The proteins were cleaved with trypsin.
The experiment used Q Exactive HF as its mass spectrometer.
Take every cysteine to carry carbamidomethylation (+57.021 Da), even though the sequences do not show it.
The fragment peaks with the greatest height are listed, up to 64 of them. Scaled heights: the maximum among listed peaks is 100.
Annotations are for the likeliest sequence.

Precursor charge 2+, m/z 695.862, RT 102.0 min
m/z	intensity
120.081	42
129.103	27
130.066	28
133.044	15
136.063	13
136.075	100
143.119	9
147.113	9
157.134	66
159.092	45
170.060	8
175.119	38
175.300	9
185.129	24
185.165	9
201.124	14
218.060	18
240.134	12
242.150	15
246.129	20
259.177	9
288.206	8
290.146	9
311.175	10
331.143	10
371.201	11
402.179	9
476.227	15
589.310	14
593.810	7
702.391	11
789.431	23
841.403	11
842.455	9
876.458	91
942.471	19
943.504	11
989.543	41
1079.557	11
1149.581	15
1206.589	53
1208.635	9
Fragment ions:
mz,ion
175.119,y1 +R
290.146,y2 +D
476.227,y3 +W
589.310,y4 +I
702.391,y5 +L
789.431,y6 +S
876.458,y7 +S
989.543,y8 +L
1149.581,y9 +C
1206.589,y10 +G
185.129,b2 +AL
242.150,b3 +G
402.179,b4 +C
157.134,a2
201.124,LS internal
218.060,GC internal
331.143,LGC internal
133.044,immonium C(cam)
159.092,immonium W
Plausible peptides:
  ALGCLSSLIWDR [99%]
Formula: C61H99N17O18S
Bond coverage: 10 of 11
Precursor neutral mass: 1389.709 Da
Residues the ladder does not order: A1-L2